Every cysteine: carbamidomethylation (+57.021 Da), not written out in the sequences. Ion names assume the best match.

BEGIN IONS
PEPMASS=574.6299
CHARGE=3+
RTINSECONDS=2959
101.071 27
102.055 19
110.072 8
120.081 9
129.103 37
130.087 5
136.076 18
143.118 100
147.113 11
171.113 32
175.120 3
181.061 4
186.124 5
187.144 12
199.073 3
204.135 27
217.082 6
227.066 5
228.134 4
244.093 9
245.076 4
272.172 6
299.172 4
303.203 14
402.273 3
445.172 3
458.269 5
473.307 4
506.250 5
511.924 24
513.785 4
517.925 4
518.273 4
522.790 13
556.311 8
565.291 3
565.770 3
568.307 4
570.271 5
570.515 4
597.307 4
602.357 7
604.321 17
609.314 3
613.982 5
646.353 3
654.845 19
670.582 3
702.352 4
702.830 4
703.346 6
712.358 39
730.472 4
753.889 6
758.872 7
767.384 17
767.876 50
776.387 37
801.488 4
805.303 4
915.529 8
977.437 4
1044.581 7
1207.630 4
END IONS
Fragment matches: 147.113 y1 +K; 204.135 y2 +G; 303.203 y3 +V; 402.273 y4 +V; 473.307 y5 +A; 602.357 y6 +E; 801.488 y8 +AK; 915.529 y9 +N; 458.269 y9^2+; 522.790 y10^2+ +E; 1207.630 y11 +Y; 604.321 y11^2+; 654.845 y12^2+ +T; 712.358 y13^2+ +D; 776.387 y14^2+ +Q; 517.925 y14^3+; 171.113 b2 +AV; 299.172 b3 +Q; 129.103 y1-H2O; 130.087 y1-NH3; 186.124 y2-H2O; 513.785 y10-H2O^2+; 767.384 y14-H2O^2+; 767.876 y14-NH3^2+; 143.118 a2; 199.073 internal DT-H2O; 217.082 internal DT; 228.134 internal VQ; 244.093 internal QD; 101.071 Q immonium; 102.055 E immonium; 136.076 Y immonium
Peptide call: AVQDTYENAKEAVVGK
Probability: 0.99
Modified residues: none
Theoretical neutral mass: 1720.8632 Da
Bond coverage: 13 of 15
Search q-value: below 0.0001
Observed mass: 1720.868 Da

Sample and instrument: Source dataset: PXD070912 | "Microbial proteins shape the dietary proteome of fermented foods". Metaproteomic survey of 17 fermented foods, each analysed in triplicate, to measure how much microbial protein contributes to the food proteome. This subset holds three tempeh runs. Recorded for this sample: material: tempeh; extract: SDS lysate, S-Trap tryptic peptides. Protease: trypsin. Fragmentation: HCD; instrument: Orbitrap Exploris 480.